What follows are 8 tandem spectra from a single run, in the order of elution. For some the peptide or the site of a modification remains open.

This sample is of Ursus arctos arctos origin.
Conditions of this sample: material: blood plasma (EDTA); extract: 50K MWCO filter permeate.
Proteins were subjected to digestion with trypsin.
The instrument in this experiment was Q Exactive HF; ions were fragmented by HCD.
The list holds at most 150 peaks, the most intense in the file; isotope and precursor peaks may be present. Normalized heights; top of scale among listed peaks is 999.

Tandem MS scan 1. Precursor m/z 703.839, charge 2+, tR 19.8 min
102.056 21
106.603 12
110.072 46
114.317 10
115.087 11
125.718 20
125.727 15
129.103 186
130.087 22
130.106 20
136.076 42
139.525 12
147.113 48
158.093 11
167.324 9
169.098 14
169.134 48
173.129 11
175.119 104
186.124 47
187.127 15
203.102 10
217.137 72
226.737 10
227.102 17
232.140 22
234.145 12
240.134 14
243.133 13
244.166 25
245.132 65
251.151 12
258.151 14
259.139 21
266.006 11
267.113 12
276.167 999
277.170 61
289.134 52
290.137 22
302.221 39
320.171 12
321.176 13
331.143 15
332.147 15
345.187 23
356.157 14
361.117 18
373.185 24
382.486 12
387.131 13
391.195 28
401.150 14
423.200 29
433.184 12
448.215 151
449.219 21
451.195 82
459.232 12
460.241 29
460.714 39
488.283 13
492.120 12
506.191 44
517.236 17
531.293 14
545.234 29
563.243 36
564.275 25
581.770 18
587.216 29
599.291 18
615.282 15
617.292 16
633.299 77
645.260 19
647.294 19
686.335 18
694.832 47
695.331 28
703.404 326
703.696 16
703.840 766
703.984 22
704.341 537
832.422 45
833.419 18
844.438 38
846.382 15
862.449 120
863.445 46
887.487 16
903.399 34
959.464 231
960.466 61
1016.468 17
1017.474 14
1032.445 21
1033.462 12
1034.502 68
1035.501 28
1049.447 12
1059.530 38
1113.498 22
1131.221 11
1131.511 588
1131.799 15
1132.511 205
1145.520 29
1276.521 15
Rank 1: IMLEGSGRDGN(deam)TR
Probability: 99%
Calculated monoisotopic mass: 1405.6620 Da | Bond coverage: 8 of 12 | Order taken from the database: L3-E4, G5-R8
Peak annotations: y2 276.167 | precursor^2+ 703.840 | b11 1131.511 | precursor^2+ iso1 704.341 | b9 959.464 | b11 iso1 1132.511 | y4 448.215 | y1 175.119 | a2 217.137 | b2 245.132 | y2 iso1 277.170 | b9 iso1 960.466 | precursor-18^2+ 694.832 | y9^2+ 460.714 | b8 844.438 | y5 563.243 | y9-17 903.399 | y8-18^2+ 423.200 | y11-17 1145.520 | y5-18 545.234 | y3 391.195 | precursor-18^2+ iso1 695.331 | y3-18 373.185 | b11-18 1113.498 | y10-17 1032.445 | y2-17 259.139 | y4 iso1 449.219 | imm E 102.056 | y12^2+ 647.294 | y11^2+ 581.770 | y8-17 846.382 | int. LE 243.133 | y1-17 158.093

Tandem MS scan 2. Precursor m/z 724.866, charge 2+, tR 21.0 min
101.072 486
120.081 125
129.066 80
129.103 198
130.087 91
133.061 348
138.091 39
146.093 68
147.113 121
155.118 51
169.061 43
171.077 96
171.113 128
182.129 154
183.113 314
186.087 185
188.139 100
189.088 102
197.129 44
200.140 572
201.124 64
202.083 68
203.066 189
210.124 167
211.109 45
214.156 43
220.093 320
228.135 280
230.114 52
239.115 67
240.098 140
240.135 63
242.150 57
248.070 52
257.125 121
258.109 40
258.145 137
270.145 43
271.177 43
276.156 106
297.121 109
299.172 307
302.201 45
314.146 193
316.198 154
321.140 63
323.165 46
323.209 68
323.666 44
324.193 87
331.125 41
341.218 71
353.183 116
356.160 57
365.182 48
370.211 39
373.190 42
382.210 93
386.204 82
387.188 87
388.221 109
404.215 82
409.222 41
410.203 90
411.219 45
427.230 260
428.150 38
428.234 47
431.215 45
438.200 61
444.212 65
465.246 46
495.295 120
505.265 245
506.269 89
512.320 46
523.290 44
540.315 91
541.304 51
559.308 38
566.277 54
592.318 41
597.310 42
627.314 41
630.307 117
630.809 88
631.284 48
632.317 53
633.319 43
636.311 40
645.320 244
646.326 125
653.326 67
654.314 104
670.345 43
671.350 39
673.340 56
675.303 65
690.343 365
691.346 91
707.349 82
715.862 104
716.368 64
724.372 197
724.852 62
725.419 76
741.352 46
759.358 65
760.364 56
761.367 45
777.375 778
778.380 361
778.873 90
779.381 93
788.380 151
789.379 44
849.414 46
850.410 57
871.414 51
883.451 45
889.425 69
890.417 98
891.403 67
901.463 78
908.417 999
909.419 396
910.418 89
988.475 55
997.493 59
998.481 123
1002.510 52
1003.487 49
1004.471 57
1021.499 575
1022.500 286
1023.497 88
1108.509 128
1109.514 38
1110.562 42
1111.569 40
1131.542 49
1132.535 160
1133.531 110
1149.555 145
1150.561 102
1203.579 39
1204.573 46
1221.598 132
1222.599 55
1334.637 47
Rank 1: QVLSNEKTDLTSN
Probability: 99%
Calculated monoisotopic mass: 1447.7155 Da | Bond coverage: 5 of 12 | Order taken from the database: Q1-V2, S4-L10
Peak annotations: a2 200.140 | a1 101.072 | y1 133.061 | y2 220.093 | b2 228.135 | y2-17 203.066 | b2-18 210.124 | y11 1221.598 | y10 1108.509 | b9-17 998.481 | b6-17 654.314 | precursor-18^2+ 715.862 | y8-17 890.417 | b3-17 324.193 | b3 341.218 | y8-18 889.425 | b3-18 323.209 | y2-18 202.083 | b6-18 653.326 | int. LSNE 444.212 | precursor-18^2+ iso1 716.368 | y3 321.140 | b9-18 997.493 | y11 iso1 1222.599 | y11-17 1204.573 | b8-17 883.451 | int. TDLT 431.215 | b2-17 211.109 | int. SNE 331.125 | y11-18 1203.579 | y10 iso1 1109.514

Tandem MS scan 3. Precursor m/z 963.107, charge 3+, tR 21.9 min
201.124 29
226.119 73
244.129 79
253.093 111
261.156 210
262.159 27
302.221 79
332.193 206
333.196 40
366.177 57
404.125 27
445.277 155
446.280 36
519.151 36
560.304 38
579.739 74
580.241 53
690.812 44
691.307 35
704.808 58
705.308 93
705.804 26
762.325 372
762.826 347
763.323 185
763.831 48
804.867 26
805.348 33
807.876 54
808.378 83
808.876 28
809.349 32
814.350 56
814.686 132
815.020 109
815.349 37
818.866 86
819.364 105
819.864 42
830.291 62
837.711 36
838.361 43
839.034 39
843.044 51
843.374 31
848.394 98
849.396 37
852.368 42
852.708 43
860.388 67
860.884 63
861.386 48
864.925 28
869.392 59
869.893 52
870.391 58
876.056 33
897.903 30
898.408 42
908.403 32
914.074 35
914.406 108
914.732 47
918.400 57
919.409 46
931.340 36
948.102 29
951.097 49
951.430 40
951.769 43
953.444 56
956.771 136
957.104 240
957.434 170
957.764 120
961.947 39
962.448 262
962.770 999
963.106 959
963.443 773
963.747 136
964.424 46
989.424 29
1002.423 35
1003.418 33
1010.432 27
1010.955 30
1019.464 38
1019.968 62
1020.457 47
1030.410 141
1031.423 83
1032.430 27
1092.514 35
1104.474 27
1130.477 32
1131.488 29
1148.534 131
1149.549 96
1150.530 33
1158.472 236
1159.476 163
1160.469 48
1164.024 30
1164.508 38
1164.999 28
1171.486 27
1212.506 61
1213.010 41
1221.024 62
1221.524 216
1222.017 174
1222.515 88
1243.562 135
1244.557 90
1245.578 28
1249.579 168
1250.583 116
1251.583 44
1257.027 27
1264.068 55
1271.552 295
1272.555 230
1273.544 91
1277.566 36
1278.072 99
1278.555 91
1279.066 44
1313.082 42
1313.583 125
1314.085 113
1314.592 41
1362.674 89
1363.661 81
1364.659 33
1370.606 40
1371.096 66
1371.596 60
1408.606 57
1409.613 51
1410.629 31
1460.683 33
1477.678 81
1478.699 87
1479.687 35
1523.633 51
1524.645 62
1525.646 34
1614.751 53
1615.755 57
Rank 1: no reliable match

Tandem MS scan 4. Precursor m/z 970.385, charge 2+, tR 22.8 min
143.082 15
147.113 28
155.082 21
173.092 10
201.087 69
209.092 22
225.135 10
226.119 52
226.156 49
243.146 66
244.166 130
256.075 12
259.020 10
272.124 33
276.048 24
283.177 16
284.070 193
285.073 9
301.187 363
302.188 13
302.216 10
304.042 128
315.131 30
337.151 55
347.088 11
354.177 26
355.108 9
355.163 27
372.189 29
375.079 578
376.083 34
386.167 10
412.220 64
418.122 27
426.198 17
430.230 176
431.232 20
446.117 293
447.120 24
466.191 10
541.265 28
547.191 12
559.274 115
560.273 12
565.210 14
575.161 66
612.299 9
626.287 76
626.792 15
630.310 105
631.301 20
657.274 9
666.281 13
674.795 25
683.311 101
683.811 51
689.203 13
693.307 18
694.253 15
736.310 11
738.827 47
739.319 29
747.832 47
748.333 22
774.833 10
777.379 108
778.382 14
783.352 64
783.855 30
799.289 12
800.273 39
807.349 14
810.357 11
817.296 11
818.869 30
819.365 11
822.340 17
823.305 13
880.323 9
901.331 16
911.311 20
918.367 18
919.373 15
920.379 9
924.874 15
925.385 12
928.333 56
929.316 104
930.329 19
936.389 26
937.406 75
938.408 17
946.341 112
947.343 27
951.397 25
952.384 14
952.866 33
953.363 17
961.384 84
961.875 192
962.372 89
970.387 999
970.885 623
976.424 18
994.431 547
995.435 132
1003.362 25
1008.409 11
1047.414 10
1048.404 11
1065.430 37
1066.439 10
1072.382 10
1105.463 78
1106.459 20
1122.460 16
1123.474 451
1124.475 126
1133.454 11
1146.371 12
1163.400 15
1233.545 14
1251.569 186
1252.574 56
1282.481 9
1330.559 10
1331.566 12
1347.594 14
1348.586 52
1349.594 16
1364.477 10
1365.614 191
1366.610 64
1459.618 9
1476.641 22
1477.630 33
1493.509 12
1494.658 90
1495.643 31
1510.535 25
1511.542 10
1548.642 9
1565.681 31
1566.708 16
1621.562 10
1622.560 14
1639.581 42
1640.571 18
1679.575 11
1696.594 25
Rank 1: C(pyrocam)C(cam)AAENKEGC(cam)FAEEGPK
Probability: 90%
Calculated monoisotopic mass: 1938.7546 Da | Bond coverage: 15 of 16 | Order taken from the database: C1-C2
Peak annotations: precursor^2+ 970.387 | precursor^2+ iso1 970.885 | b3 375.079 | y9 994.431 | y10 1123.474 | y3 301.187 | b4 446.117 | precursor-17^2+ 961.875 | y12 1365.614 | y11 1251.569 | y4 430.230 | y9 iso1 995.435 | y2 244.166 | b2 304.042 | y10 iso1 1124.475 | y5 559.274 | b8 946.341 | y7 777.379 | y6 630.310 | b8-17 929.316 | y12^2+ 683.311 | y13 1494.658 | precursor-17^2+ iso1 962.372 | precursor-18^2+ 961.384 | y10-18 1105.463 | y11^2+ 626.287 | y8 937.406 | int. AE 201.087 | int. NK 243.146 | b5 575.161 | y14^2+ 783.352 | y12 iso1 1366.610 | y4-18 412.220 | y11 iso1 1252.574 | b8-18 928.333 | y12-17 1348.586 | y12^2+ iso1 683.811 | y2-18 226.156 | y13-18^2+ 738.827 | y13^2+ 747.832 | b14 1639.581 | b7-17 800.273 | b3 iso1 376.083 | y13-17 1477.630 | int. AAE 272.124 | y14 1565.681 | int. AEN 315.131 | y14^2+ iso1 783.855 | y15^2+ 818.869 | y13-17^2+ 739.319 | int. ENK 372.189 | y5-18 541.265 | y1 147.113 | a4 418.122 | b8 iso1 947.343 | int. ENK-18 354.177 | b9 1003.362 | b15 1696.594 | y12-17^2+ 674.795 | b13 1510.535 | b4 iso1 447.120 | a2 276.048 | y13-18 1476.641 | y13^2+ iso1 748.333 | int. GP 155.082 | y4 iso1 431.232 | y10-18 iso1 1106.459 | b14 iso1 1640.571 | y9-18 976.424 | y8 iso1 938.408 | y12-17 iso1 1349.594 | y3-18 283.177 | int. AA 143.082 | b10 1163.400 | y11^2+ iso1 626.792 | b14-17 1622.560 | y12-18 1347.594 | y7 iso1 778.382 | y3 iso1 302.188 | b6 689.203 | b10-17 1146.371 | b7-18 799.289 | b13-17 1493.509 | y5 iso1 560.273 | a3 347.088 | y15-17^2+ 810.357 | y15^2+ iso1 819.365 | b7 817.296 | b15-17 1679.575 | int. AE-28 173.092 | b13 iso1 1511.542 | y14-17^2+ 774.833 | b12-17 1364.477 | b14-18 1621.562 | int. AAEN 386.167 | y6-18 612.299

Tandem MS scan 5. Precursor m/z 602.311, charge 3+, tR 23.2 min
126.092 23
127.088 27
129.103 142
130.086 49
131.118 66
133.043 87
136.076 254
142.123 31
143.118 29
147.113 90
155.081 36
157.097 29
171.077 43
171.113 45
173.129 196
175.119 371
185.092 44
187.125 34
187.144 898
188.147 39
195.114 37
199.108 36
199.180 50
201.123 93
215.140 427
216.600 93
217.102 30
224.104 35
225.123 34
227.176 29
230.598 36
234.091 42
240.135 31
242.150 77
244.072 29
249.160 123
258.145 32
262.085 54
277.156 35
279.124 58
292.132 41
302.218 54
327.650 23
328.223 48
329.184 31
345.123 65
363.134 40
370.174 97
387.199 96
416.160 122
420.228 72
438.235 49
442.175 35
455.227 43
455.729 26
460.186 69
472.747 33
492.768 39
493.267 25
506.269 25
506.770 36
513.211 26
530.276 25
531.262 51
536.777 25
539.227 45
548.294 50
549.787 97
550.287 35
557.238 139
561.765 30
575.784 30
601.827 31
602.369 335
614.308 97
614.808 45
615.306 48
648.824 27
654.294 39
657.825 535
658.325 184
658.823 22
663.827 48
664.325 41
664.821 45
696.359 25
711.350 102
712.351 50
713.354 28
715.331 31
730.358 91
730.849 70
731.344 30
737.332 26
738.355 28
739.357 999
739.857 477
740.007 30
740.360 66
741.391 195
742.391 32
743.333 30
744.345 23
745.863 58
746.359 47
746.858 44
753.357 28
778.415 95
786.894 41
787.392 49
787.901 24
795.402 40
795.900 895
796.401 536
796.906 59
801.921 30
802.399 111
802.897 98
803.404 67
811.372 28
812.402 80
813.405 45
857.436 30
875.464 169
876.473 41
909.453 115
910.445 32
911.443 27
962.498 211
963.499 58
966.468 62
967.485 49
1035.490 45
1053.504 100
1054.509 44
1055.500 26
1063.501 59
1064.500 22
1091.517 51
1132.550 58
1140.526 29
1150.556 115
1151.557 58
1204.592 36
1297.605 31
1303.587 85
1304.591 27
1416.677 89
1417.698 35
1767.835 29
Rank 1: TIIYST(fo)SNRPSGIPDR
Probability: 75%
Could also be: TIIYS(fo)TSNRPSGIPDR [5%]; TIIYSTS(fo)NRPSGIPDR [5%]
The doubt is over which residue is modified.
Peak annotations (first sequence): y13^2+ 739.357 | a2 187.144 | y14^2+ 795.900 | y14^2+ iso1 796.401 | y12^2+ 657.825 | y13^2+ iso1 739.857 | b2 215.140 | y1 175.119 | imm Y 136.076 | y7 741.391 | y12^2+ iso1 658.325 | int. IY-28 249.160 | y3-17 370.174 | y10^2+ 549.787 | y11^2+ 614.308 | y3 387.199 | y13-18^2+ 730.358 | y13-17^2+ 730.849 | y13^2+ iso2 740.360 | y14^2+ iso2 796.906 | int. II-28 199.180 | y14-17^2+ 787.392 | y11^2+ iso2 615.306 | b3 328.223 | y11^2+ iso1 614.808 | int. GI 171.113 | int. PS 185.092 | y14-18^2+ 786.894 | a2 iso1 188.147 | int. IY 277.156 | y10^2+ iso1 550.287 | int. SGI 258.145 | y7 iso1 742.391 | int. SGI-18 240.135 | y12-17 1297.605 | int. PS-28 157.097 | int. GI-28 143.118 | int. II 227.176 | y12-18^2+ 648.824 | y9^2+ 506.269 | y12^2+ iso2 658.823

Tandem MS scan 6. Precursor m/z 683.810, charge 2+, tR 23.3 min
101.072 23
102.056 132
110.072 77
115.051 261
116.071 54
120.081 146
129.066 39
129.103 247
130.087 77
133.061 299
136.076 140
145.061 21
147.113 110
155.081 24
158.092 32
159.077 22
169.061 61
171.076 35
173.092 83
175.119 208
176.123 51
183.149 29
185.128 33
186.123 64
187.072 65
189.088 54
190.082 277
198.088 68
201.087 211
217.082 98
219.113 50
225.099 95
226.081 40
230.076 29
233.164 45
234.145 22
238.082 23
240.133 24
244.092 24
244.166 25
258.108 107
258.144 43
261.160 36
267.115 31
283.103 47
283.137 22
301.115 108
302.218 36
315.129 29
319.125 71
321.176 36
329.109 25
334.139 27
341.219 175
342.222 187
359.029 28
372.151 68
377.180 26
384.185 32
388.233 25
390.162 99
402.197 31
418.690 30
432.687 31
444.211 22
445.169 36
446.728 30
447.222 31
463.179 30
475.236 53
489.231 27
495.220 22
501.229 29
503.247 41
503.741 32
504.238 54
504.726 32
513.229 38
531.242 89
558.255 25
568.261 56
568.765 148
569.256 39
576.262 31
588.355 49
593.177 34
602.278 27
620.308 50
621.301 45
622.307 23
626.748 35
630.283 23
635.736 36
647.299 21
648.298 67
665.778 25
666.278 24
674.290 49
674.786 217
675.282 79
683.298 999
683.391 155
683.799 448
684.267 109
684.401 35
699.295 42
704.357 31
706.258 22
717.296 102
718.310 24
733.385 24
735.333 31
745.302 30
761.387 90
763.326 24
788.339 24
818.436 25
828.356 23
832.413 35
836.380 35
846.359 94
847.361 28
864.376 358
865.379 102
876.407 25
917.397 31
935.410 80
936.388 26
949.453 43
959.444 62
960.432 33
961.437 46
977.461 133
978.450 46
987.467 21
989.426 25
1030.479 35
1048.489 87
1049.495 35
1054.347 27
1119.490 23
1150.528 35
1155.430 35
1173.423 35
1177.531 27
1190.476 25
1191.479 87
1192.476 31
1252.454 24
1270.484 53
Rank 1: TDGKEGEFIAEGGG
Probability: 99%
Calculated monoisotopic mass: 1365.6048 Da | Bond coverage: 9 of 13 | Order taken from the database: T1-D2, G3-K4, G6-E7
Peak annotations: b8 864.376 | y2 133.061 | y3 190.082 | y2-18 115.051 | imm F 120.081 | b9 977.461 | imm E 102.056 | y4-18 301.115 | int. AEG 258.108 | b7 717.296 | b8 iso1 865.379 | y5 390.162 | b2 217.082 | b8-18 846.359 | b5 531.242 | b10 1048.489 | y4 319.125 | y5-18 372.151 | b9-18 959.444 | a2 189.088 | b7-18 699.295 | y6 503.247 | int. EGG-18 226.081 | b5-18 513.229 | b10-18 1030.479 | y9 836.380 | b10 iso1 1049.495 | y12 1150.528 | b9-17 960.432 | b4-18 384.185 | b4 402.197 | b8^2+ 432.687 | int. GEFI 447.222 | int. EGEF 463.179 | int. AEGG 315.129 | b8-18 iso1 847.361 | b11 1177.531 | b9^2+ 489.231 | int. GEF 334.139 | int. EGG 244.092 | int. KEGE 444.211

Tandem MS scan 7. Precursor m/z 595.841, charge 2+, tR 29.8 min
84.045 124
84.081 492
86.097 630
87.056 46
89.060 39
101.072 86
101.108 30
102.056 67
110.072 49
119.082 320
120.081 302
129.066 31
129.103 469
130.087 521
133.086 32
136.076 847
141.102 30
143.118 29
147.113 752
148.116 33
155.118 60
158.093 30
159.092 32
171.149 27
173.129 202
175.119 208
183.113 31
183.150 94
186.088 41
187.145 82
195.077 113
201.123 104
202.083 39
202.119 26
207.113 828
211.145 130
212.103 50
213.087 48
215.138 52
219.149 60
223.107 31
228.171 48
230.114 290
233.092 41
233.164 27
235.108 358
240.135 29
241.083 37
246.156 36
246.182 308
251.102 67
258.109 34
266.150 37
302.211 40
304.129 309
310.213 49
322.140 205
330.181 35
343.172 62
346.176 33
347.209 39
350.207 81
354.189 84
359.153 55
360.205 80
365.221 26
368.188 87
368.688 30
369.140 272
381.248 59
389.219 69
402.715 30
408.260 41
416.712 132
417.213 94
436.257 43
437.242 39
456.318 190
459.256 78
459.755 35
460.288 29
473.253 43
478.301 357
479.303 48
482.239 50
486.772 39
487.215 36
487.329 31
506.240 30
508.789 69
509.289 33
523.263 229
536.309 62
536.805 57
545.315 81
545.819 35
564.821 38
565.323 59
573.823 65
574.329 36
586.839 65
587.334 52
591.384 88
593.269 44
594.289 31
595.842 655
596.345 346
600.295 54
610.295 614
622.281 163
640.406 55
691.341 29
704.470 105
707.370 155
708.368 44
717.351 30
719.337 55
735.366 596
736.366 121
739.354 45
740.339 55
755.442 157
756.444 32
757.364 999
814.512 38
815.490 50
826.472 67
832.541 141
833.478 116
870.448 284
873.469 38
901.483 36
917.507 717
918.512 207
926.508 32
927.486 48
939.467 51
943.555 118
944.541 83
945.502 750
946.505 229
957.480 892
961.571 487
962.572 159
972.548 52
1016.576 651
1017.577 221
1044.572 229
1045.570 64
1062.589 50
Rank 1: no confident match

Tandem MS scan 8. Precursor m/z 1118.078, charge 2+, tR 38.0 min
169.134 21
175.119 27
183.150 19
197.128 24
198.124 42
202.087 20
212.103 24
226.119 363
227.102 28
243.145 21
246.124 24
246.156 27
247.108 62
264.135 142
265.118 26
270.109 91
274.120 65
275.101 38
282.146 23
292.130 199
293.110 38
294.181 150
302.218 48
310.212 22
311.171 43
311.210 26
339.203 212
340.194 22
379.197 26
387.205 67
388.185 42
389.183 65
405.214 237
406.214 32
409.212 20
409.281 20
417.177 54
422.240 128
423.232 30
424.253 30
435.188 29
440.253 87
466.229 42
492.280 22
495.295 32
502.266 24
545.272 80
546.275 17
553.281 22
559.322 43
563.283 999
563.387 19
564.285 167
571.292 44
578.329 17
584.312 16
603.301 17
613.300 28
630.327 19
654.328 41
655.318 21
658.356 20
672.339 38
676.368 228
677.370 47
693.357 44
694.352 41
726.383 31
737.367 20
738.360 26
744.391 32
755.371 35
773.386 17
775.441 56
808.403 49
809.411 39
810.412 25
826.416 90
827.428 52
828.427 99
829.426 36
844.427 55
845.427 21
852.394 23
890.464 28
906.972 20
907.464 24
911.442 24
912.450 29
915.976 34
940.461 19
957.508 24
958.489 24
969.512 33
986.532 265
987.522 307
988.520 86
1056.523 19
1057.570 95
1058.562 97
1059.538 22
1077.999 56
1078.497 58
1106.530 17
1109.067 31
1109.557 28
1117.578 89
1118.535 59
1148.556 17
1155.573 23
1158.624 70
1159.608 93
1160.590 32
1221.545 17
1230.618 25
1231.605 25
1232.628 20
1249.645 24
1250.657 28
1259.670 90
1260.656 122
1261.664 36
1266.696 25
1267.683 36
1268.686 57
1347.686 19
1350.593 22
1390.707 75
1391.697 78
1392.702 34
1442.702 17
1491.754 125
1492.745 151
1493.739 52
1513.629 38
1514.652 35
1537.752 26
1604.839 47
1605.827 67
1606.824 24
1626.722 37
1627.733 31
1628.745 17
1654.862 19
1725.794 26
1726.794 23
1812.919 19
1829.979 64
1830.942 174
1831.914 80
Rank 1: QYLPQLTMTTAPN(deam)VLPGDFK
Probability: 98%
Calculated monoisotopic mass: 2234.1293 Da | Bond coverage: 17 of 19 | Order taken from the database: Q1-Y2, F19-K20
Peak annotations: y5 563.283 | int. PQ 226.119 | y9 987.522 | b3 405.214 | y6 676.368 | int. LPQ 339.203 | b2 292.130 | y17 1830.942 | y5 iso1 564.285 | y14 1492.745 | y2 294.181 | a2 264.135 | y12 1260.656 | y10 1058.562 | y11 1159.608 | int. PGD 270.109 | int. PQLT 440.253 | y9 iso1 988.520 | y5-18 545.272 | y13 1391.697 | b3-18 387.205 | y15 1605.827 | b2-18 274.120 | y7 775.441 | int. PGDF 417.177 | y14 iso1 1493.739 | y6 iso1 677.370 | y11-18^2+ 571.292 | int. PQ-28 198.124 | y4 466.229 | b3-17 388.185 | int. PQLTMT 672.339 | b2-17 275.101 | y12 iso1 1261.664 | y13 iso1 1392.702 | y17^2+ 915.976 | y9-18 969.512 | b3 iso1 406.214 | b10-17 1160.590 | b6-17 726.383 | precursor-18^2+ 1109.067 | y8 890.464 | b5-17 613.300 | y14-17^2+ 738.360 | b11-17 1231.605 | b11-18 1230.618 | y15 iso1 1606.824 | b4 502.266 | b8-18 957.508 | b8-17 958.489 | int. VLP 310.212 | b9-17 1059.538 | y3 409.212 | y6-18 658.356 | y17-18^2+ 906.972 | b5 630.327 | y17-18 1812.919 | b15-18 1654.862 | b13-18 1442.702 | y5-18 iso1 546.275